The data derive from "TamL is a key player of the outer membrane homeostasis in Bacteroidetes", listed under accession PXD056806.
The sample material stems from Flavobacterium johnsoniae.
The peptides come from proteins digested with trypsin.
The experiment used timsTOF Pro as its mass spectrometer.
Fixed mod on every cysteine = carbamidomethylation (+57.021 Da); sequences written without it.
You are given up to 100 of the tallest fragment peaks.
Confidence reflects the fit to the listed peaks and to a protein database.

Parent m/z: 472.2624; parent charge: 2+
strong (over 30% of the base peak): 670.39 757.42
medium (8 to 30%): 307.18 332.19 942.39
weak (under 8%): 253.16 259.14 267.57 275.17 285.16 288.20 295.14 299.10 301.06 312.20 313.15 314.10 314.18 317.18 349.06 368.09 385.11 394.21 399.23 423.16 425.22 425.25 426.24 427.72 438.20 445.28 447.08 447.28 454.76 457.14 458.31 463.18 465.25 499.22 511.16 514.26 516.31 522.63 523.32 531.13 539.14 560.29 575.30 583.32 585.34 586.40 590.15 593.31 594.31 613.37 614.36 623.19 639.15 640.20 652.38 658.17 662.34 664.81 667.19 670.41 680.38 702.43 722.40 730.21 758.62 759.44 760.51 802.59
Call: SVSGPAIGGAK
Certainty: confident
PTMs: none
Error: -3.4 ppm
Share of listed intensity explained: 50%
Backbone bonds with an ion: 7 of 10
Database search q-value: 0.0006
Cleavage: one end was not made by the enzyme
Order not fixed by the main ion series: S1-V2, G9-K11
Annotated peaks: 275.17 -> y_3 | 307.18 -> y_7 2+ | 313.15 -> b_4-H2O | 332.19 -> y_4 | 445.28 -> y_5 | 516.31 -> y_6 | 613.37 -> y_7 | 670.39 -> y_8 | 757.42 -> y_9